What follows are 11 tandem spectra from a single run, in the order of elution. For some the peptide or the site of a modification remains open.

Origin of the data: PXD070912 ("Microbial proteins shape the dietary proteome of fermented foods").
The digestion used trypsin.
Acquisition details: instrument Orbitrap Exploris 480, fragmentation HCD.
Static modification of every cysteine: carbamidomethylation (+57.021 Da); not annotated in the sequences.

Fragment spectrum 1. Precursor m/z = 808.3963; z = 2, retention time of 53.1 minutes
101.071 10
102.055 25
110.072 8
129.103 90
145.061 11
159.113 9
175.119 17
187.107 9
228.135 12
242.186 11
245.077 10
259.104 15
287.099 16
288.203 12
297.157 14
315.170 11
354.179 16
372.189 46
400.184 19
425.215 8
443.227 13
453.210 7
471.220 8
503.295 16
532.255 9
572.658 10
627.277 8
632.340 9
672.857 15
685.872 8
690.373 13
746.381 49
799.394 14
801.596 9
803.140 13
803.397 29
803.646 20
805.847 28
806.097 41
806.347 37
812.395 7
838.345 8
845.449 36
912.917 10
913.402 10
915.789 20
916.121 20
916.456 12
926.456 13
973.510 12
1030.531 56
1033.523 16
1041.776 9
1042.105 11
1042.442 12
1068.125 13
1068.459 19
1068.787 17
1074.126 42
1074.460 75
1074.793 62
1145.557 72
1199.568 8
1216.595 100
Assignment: GGN[Deamidated]GIADGQVNETNLR
Confidence: fairly confident, 85%
Elemental formula: C64H106N22O27; Calculated mass: 1614.7598 Da
Peak assignments: 101.07 (imm Q) | 102.06 (imm E) | 175.12 (y1) | 259.10 (a4) | 287.10 (b4) | 288.20 (y2) | 372.19 (a5) | 400.18 (b5) | 443.23 (a6) | 453.21 (b6-H2O) | 471.22 (b6) | 503.30 (y4) | 632.34 (y5) | 746.38 (y6) | 845.45 (y7) | 973.51 (y8) | 1030.53 (y9) | 1145.56 (y10) | 1199.57 (y11-NH3) | 1216.60 (y11)

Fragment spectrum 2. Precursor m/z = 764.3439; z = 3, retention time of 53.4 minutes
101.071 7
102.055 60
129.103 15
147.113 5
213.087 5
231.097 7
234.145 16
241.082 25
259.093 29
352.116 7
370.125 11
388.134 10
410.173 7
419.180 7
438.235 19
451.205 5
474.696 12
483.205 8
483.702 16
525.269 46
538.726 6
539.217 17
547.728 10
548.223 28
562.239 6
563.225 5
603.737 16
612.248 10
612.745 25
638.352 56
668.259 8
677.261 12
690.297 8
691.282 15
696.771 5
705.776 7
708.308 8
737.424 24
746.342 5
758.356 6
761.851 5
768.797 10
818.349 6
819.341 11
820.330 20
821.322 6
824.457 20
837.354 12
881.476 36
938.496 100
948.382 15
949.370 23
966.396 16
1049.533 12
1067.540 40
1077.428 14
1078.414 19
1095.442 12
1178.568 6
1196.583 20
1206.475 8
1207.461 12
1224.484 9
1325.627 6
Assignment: QGQHQ[Deamidated]QEEEEEGGSVLSGFSK
Confidence: leaning, 80%
Other possibilities: QGQHQQ[Deamidated]EEEEEGGSVLSGFSK [doubtful, 15%]; QGQ[Deamidated]HQQEEEEEGGSVLSGFSK [doubtful, 5%]
Localization is not certain.
Peak assignments (top candidate): 101.07 (a1) | 102.06 (imm E) | 129.10 (y1-H2O) | 147.11 (y1) | 231.10 (internal-EE-CO) | 234.15 (y2) | 241.08 (internal-EE-H2O) | 259.09 (internal-EE) | 370.13 (internal-EEE-H2O) | 388.13 (internal-EEE) | 410.17 (b7-H2O++) | 419.18 (b7++) | 438.24 (y4) | 451.21 (b4) | 474.70 (b8-H2O++) | 483.70 (b8++) | 525.27 (y5) | 539.22 (b9-H2O++) | 548.22 (b9++) | 562.24 (b5-H2O) | 563.23 (b5-NH3) | 603.74 (b10-H2O++) | 612.75 (b10++) | 638.35 (y6) | 668.26 (b11-H2O++) | 677.26 (b11++) | 690.30 (b6-H2O) | 691.28 (b6-NH3) | 696.77 (b12-H2O++) | 705.78 (b12++) | 708.31 (b6) | 737.42 (y7) | 768.80 (b14-H2O++) | 819.34 (b7-H2O) | 820.33 (b7-NH3) | 824.46 (y8) | 837.35 (b7) | 881.48 (y9) | 938.50 (y10) | 948.38 (b8-H2O) | 949.37 (b8-NH3) | 966.40 (b8) | 1049.53 (y11-H2O) | 1067.54 (y11) | 1077.43 (b9-H2O) | 1078.41 (b9-NH3) | 1095.44 (b9) | 1178.57 (y12-H2O) | 1196.58 (y12) | 1206.48 (b10-H2O) | 1207.46 (b10-NH3) | 1224.48 (b10) | 1325.63 (y13)

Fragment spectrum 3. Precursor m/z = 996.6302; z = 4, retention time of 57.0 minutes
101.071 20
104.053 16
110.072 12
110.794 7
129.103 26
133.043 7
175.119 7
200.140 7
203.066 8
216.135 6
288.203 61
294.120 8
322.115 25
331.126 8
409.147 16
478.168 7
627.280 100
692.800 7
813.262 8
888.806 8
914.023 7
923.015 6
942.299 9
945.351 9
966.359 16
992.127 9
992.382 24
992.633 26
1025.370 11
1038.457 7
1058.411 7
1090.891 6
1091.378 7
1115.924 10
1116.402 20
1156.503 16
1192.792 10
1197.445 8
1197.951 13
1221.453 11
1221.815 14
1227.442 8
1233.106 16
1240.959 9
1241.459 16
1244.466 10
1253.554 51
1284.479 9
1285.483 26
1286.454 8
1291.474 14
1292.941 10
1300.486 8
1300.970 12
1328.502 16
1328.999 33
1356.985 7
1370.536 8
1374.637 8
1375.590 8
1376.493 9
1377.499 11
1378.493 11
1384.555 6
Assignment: S[Dehydrated]DHSSSDDESSKPCCDLCMCTASMPPQCHCADIR
Confidence: doubtful, 15%
Other possibilities: SDHS[Dehydrated]SSDDESSKPCCDLCMCTASMPPQCHCADIR [doubtful, 10%]; SD[Dehydrated]HSSSDDESSKPCCDLCMCTASMPPQCHCADIR [doubtful, 10%]
Localization is not certain.
Peak assignments (top candidate): 101.07 (imm Q) | 104.05 (imm M) | 110.07 (imm H) | 133.04 (imm C(cam)) | 175.12 (y1) | 203.07 (internal-SD) | 216.14 (internal-SK) | 288.20 (y2) | 294.12 (a3) | 322.12 (b3) | 409.15 (b4) | 478.17 (b5-H2O) | 627.28 (y10++) | 692.80 (y11++) | 813.26 (b8) | 888.81 (b16++) | 914.02 (y22+++) | 942.30 (b9) | 945.35 (b17++) | 992.13 (parent-H2O++++) | 992.38 (parent-NH3++++) | 992.63 (parent-NH3++++ isotope) | 1025.37 (b18++) | 1090.89 (b19++) | 1156.50 (y9) | 1227.44 (b12-NH3) | 1244.47 (b12) | 1253.55 (y10) | 1328.50 (parent+++) | 1356.99 (b24-H2O++) | 1370.54 (y22++)

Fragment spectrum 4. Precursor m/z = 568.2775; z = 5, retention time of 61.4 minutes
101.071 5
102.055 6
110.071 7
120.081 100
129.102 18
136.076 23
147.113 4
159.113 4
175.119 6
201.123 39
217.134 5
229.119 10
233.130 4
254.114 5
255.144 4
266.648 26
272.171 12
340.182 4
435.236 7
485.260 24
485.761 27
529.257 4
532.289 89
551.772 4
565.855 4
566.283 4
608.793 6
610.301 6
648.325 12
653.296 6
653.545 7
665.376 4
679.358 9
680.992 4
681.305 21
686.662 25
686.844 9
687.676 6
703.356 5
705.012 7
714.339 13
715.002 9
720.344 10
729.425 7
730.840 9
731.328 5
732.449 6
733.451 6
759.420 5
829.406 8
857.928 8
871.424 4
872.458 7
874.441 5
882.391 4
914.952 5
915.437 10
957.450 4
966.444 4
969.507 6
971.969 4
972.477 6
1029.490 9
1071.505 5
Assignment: DLGDPDKGENHARPVLGGNDTFPYPR
Confidence: fairly confident, 90%
Elemental formula: C123H185N37O41; Calculated mass: 2836.3529 Da
Peak assignments: 102.06 (imm E) | 110.07 (imm H) | 120.08 (imm F) | 136.08 (imm Y) | 175.12 (y1) | 201.12 (a2) | 229.12 (b2) | 255.14 (y2-NH3) | 266.65 (y4++) | 272.17 (y2) | 340.18 (y5++) | 435.24 (y3) | 532.29 (y4) | 610.30 (b18+++) | 648.33 (b19+++) | 679.36 (y5) | 686.66 (b20+++) | 720.34 (b21+++) | 857.93 (b16++) | 914.95 (b18++) | 971.97 (b19++) | 972.48 (b19++ isotope) | 1029.49 (b20++) | 1071.51 (b21-NH3++)

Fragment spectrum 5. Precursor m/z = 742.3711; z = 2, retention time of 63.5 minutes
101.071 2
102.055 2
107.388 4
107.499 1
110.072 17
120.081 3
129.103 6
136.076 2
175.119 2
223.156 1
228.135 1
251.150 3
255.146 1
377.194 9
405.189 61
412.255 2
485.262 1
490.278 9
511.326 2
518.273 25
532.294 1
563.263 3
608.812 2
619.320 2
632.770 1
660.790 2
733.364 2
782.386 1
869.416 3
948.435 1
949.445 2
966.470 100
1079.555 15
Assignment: N[Ammonia-loss]GLHLPSYSPYPR
Confidence: leaning, 70%
Peak assignments: 110.07 (imm H) | 136.08 (imm Y) | 175.12 (y1) | 223.16 (internal-LH-CO) | 251.15 (internal-LH) | 255.15 (y2-NH3) | 377.19 (a4) | 405.19 (b4) | 490.28 (a5) | 518.27 (b5) | 532.29 (y4) | 608.81 (y10++) | 619.32 (y5) | 733.36 (parent-H2O++) | 782.39 (y6) | 869.42 (y7) | 949.45 (y8-NH3) | 966.47 (y8) | 1079.56 (y9)

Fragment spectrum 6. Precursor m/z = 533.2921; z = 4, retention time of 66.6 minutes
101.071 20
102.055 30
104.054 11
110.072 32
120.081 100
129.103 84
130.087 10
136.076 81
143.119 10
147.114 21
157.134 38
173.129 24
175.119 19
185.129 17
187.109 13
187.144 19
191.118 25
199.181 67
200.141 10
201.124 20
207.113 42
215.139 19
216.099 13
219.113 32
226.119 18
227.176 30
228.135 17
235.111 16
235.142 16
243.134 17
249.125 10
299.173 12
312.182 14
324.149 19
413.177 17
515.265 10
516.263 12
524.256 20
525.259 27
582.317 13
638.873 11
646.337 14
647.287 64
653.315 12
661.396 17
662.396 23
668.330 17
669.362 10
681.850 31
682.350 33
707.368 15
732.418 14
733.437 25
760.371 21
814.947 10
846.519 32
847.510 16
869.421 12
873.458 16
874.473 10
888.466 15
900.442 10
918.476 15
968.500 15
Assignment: ILEFNSKPNTLLLPHHADA
Confidence: fairly confident, 90%
Elemental formula: C97H152N26O28; Calculated mass: 2129.1269 Da
Peak assignments: 102.06 (imm E) | 110.07 (imm H) | 120.08 (imm F) | 199.18 (a2) | 227.18 (b2) | 324.15 (y6++) | 413.18 (y4) | 647.29 (y6) | 760.37 (y7) | 873.46 (y8)

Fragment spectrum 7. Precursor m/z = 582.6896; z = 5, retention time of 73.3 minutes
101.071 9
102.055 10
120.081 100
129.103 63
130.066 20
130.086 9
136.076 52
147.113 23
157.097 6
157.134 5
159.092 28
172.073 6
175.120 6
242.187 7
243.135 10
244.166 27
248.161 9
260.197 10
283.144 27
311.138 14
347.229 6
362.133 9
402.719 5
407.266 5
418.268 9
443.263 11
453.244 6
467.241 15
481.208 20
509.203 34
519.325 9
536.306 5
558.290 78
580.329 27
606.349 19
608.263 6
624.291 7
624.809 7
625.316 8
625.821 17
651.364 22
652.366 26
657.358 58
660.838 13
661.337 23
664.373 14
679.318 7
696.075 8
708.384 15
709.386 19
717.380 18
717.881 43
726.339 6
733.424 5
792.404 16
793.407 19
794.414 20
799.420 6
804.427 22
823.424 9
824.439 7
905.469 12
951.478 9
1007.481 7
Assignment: LKTYNIFDHDPDFKNPN[Deamidated]GWSTAVTK
Confidence: tentative, 40%
Other possibilities: LKTYNIFDHDPDFKN[Deamidated]PNGWSTAVTK [doubtful, 10%]
Localization is not certain.
Peak assignments (top candidate): 120.08 (imm F) | 129.10 (y1-H2O) | 130.09 (y1-NH3) | 136.08 (imm Y) | 147.11 (y1) | 159.09 (imm W) | 242.19 (b2) | 248.16 (y2) | 347.23 (y3) | 418.27 (y4) | 606.35 (y6) | 726.34 (y19+++) | 733.42 (b6)

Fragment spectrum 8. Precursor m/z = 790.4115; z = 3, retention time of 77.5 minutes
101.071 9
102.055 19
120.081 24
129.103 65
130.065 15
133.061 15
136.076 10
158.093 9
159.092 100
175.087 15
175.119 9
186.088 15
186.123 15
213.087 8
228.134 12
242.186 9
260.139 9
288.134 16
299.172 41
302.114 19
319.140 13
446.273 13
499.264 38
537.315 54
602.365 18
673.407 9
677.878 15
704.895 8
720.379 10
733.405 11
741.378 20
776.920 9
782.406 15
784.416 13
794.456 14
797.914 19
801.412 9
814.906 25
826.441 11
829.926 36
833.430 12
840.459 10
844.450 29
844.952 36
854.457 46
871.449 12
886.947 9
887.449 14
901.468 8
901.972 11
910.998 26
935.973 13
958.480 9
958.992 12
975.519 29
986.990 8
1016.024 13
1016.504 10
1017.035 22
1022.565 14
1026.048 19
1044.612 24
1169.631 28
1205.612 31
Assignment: LNALKPDNRIESEGGLIETWN
Confidence: fairly confident, 90%
Elemental formula: C103H165N29O35; Calculated mass: 2368.2023 Da
Peak assignments: 102.06 (imm E) | 133.06 (y1) | 159.09 (imm W) | 228.13 (b2) | 299.17 (b3) | 302.11 (y2-NH3) | 319.14 (y2) | 499.26 (internal-DNRI) | 797.91 (b15++) | 854.46 (b16++) | 911.00 (b17++) | 975.52 (b18++) | 1017.04 (b19-H2O++) | 1026.05 (b19++)

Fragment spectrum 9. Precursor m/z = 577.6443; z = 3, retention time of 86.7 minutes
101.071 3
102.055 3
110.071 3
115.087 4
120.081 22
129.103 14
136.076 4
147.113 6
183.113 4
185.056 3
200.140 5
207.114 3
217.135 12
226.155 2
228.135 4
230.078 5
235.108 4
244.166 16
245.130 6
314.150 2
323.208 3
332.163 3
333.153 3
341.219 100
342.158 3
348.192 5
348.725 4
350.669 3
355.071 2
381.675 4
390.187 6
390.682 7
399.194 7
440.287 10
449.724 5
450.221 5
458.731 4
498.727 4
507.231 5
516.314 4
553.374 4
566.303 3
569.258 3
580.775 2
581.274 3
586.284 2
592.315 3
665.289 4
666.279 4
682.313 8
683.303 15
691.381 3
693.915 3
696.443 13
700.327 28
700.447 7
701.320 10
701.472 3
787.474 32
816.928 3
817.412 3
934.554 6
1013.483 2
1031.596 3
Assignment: QVKN[Deamidated]N[Deamidated]NPFSFLVPPK
Confidence: fairly confident, 90%
Other possibilities: Q[Deamidated]VKN[Deamidated]NNPFSFLVPPK [doubtful, 5%]
Localization is not certain.
Elemental formula: C81H123N19O23; Calculated mass: 1729.9039 Da
Peak assignments (top candidate): 101.07 (a1) | 120.08 (imm F) | 129.10 (y1-H2O) | 147.11 (y1) | 200.14 (a2) | 207.11 (internal-FS-CO) | 217.14 (internal-PF-CO) | 226.16 (y2-H2O) | 228.14 (b2) | 230.08 (internal-N[Deamidated]N) | 235.11 (internal-FS) | 244.17 (y2) | 245.13 (internal-PF) | 314.15 (internal-PFS-H2O) | 323.21 (y3-H2O) | 332.16 (internal-PFS) | 341.22 (y3) | 342.16 (b6-NH3++) | 348.19 (internal-SFL) | 350.67 (b6++) | 390.19 (b7-H2O++) | 390.68 (b7-NH3++) | 399.19 (b7++) | 440.29 (y4) | 553.37 (y5) | 569.26 (b5-NH3) | 580.78 (b10-H2O++) | 581.27 (b10-H2O++ isotope) | 586.28 (b5) | 592.32 (internal-PFSFL) | 682.31 (b6-H2O) | 683.30 (b6-NH3) | 691.38 (internal-PFSFLV) | 700.33 (b6) | 700.45 (y6) | 787.47 (y7) | 1031.60 (y9)

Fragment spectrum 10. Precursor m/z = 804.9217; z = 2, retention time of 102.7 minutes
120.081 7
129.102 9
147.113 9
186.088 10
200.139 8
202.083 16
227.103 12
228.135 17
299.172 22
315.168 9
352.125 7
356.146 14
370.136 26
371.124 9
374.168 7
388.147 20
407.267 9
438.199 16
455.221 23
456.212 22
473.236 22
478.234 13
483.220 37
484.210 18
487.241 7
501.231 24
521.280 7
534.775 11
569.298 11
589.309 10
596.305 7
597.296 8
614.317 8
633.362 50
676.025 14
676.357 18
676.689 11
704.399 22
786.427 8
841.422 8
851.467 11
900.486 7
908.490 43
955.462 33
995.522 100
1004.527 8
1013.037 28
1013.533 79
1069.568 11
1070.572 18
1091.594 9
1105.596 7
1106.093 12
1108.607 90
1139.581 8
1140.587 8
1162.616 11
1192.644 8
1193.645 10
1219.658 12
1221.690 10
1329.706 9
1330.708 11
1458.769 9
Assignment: EGSNILSGFAPEFLK
Confidence: confident, 99%
Elemental formula: C74H113N17O23; Calculated mass: 1607.8195 Da
Peak assignments: 120.08 (imm F) | 129.10 (y1-H2O) | 147.11 (y1) | 200.14 (internal-NI-CO) | 202.08 (internal-SN) | 227.10 (internal-PE) | 228.14 (internal-NI) | 315.17 (internal-SNI) | 370.14 (b4-H2O) | 371.12 (b4-NH3) | 388.15 (b4) | 407.27 (y3) | 473.24 (a5) | 483.22 (b5-H2O) | 484.21 (b5-NH3) | 501.23 (b5) | 596.31 (b6-H2O) | 614.32 (b6) | 633.36 (y5) | 704.40 (y6) | 851.47 (y7) | 908.49 (y8) | 995.52 (y9) | 1108.61 (y10) | 1221.69 (y11)

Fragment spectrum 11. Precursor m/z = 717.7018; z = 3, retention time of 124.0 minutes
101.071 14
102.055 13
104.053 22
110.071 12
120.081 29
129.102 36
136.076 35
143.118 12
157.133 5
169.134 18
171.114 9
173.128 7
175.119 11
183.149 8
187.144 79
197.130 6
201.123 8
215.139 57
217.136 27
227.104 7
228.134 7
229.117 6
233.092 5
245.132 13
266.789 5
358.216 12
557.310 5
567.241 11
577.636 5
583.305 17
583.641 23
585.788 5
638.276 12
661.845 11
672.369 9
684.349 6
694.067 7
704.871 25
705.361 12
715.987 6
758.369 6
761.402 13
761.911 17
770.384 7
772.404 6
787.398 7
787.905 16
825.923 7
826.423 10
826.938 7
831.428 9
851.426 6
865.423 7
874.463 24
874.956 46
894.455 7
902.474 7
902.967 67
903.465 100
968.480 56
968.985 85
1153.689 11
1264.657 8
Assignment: no reliable match